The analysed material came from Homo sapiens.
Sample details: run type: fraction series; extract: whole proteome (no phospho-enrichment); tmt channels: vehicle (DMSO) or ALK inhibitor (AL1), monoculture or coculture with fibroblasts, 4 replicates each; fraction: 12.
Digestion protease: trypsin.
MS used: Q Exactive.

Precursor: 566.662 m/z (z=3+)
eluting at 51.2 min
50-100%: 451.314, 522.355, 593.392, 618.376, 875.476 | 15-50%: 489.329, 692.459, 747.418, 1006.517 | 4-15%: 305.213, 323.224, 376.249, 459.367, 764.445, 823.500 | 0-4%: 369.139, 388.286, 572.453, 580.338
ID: (+304.21)-AIEEQMVAAK(+304.21)
How sure: confident
Other contenders: -
PTMs: a TMTpro tag on the N-terminus and a TMTpro tag on K10
Molecular formula: C62[13C]14H130N14[15N]4O22S
Calculated mass: 1696.9679 Da
Bond coverage: 9 of 9
Protein: RNA cytidine acetyltransferase (NAT10, Q9H0A0)
Protein positions: 913-922
Protein's organism: Homo sapiens
Precursor neutral mass: 1696.964 Da
Fragment ions: y1 (451.314), y2 (522.355), y3 (593.392), y4 (692.459), y5 (823.500), b1 (376.249), b2 (489.329), b3 (618.376), b4 (747.418), b5 (875.476), b6 (1006.517), tag ion (305.213)